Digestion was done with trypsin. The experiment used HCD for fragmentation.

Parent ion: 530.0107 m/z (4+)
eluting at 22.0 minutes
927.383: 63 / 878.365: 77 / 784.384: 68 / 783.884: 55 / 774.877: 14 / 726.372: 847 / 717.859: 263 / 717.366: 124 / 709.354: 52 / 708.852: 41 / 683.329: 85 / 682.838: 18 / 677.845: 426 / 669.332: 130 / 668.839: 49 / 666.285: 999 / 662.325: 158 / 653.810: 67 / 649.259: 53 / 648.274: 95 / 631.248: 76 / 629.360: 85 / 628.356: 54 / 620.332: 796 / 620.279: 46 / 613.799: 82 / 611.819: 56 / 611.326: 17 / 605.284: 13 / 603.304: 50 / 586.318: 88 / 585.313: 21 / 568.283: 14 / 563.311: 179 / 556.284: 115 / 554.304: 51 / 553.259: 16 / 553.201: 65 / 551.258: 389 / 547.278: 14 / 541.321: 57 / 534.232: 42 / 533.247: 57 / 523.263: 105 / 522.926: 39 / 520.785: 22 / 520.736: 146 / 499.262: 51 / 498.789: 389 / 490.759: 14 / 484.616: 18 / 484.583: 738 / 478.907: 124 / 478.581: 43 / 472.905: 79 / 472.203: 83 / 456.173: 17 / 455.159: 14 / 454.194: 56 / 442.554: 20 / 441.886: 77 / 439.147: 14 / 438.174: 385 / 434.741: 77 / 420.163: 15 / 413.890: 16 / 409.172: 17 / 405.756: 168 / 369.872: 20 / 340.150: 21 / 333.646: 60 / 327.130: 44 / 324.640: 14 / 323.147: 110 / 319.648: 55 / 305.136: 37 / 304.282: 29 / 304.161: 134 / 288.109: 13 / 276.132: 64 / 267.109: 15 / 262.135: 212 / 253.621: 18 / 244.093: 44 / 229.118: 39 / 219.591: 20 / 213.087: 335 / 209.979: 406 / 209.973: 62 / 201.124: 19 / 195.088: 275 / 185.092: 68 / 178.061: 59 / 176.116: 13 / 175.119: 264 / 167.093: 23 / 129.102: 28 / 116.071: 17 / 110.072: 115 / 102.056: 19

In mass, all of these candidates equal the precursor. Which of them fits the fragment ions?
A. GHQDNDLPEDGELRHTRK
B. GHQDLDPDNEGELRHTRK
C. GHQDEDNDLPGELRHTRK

The answer is B.

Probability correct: 99%
Peak identities: 541.321: y4, 405.756: y6²⁺, 498.789: y8²⁺, 563.311: y9²⁺, 620.332: y10²⁺, 413.890: y10³⁺, 677.845: y11²⁺, 726.372: y12²⁺, 484.583: y12³⁺, 783.884: y13²⁺, 522.926: y13³⁺, 195.088: b2, 323.147: b3, 438.174: b4, 219.591: b4²⁺, 551.258: b5, 276.132: b5²⁺, 666.285: b6, 333.646: b6²⁺, 878.365: b8, 129.102: y1-H2O, 554.304: y9-H2O²⁺, 611.326: y10-H2O²⁺, 611.819: y10-NH3²⁺, 668.839: y11-H2O²⁺, 669.332: y11-NH3²⁺, 717.366: y12-H2O²⁺, 717.859: y12-NH3²⁺, 774.877: y13-H2O²⁺, 305.136: b3-H2O, 420.163: b4-H2O, 533.247: b5-H2O, 534.232: b5-NH3, 648.274: b6-H2O, 649.259: b6-NH3, 324.640: b6-H2O²⁺, 167.093: a2, 523.263: a5, 185.092: DP-CO internal, 201.124: DL-CO internal, 213.087: DP internal, 229.118: DL internal, 244.093: QD internal, 327.130: PDN internal, 456.173: PDNE internal, 472.203: QDLD internal, 102.056: imm. E, 110.072: imm. H, 784.384: y13²⁺ isotope